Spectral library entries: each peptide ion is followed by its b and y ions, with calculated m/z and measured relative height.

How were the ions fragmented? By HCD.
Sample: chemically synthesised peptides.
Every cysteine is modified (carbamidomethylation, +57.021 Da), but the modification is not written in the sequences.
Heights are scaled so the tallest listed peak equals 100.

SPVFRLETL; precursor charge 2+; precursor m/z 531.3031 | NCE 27
132.102 20 y1
185.092 39 b2
233.150 45 y2
284.160 25 b3
350.711 1 b6++
362.192 2 y3
415.232 17 b7++
431.229 5 b4
439.261 7 y7++
465.756 31 b8++
475.276 2 y4
487.787 83 y8++
587.330 10 b5
631.377 20 y5
700.414 8 b6
778.446 100 y6
829.457 54 b7
877.514 83 y7
930.504 25 b8
974.567 7 y8

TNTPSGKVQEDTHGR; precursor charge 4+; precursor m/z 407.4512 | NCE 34
175.119 45 y1
185.103 30 y3++
216.098 54 b2
232.140 61 y2
235.627 38 y4++
369.199 53 y3
437.553 98 y12+++
470.247 29 y4
471.236 26 y13+++
535.273 26 y9++
563.784 33 y10++
585.274 42 y5
607.300 100 y11++
714.317 37 y6
842.375 32 y7
941.444 35 y8

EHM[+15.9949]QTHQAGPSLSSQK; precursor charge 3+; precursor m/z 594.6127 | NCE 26
147.113 12 y1
267.109 32 b2
362.203 5 y3
373.706 16 y7++
390.658 14 b6++
449.235 10 y4
454.688 29 b7++
490.206 16 b8++
501.764 8 y10++
518.717 13 b9++
570.294 17 y11++
620.818 8 y12++
667.301 5 b12++
684.847 13 y13++
746.404 32 y7
758.365 100 y14++
780.309 7 b6
803.426 51 y8
874.463 58 y9
1002.521 14 y10

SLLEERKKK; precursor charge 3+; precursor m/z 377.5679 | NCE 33
147.113 52 y1
201.123 19 b2
275.208 14 y2
344.727 14 y5++
403.303 3 y3
409.248 24 y6++
465.790 100 y7++
522.332 10 y8++
559.404 8 y4
688.446 28 y5
817.489 38 y6
930.573 3 y7